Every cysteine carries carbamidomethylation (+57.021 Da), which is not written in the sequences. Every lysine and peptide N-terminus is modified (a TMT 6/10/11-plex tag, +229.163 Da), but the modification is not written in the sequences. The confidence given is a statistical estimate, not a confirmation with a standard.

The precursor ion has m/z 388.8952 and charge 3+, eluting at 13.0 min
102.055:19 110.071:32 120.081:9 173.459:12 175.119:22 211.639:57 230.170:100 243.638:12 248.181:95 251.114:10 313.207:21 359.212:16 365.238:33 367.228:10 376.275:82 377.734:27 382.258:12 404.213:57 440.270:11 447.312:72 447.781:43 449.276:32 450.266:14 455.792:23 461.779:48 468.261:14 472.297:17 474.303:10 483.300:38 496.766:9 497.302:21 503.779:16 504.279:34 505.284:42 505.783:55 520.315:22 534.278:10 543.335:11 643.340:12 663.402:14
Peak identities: 175.119 [y1]; 359.212 [b1]; 472.297 [b2]; 543.335 [b3]; 313.207 [y2-H2O]; 534.278 [y4-NH3]; 102.055 [Imm-E]; 230.170 [whole tag]
Sequence: ELAAGYRR, probable, 90%
Modified residues: only the fixed ones
Formula: C48[13C]4H86N15[15N]O14
Calculated mass: 1163.6614 Da
Error: +2.0 ppm
Intensity explained: 18%

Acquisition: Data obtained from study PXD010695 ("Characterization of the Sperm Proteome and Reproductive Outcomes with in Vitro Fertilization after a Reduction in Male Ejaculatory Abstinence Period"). Origin (species): Homo sapiens. Sample details: material: sperm from semen; clinical group: normal. enzyme=trypsin. Measured on Orbitrap Fusion (HCD).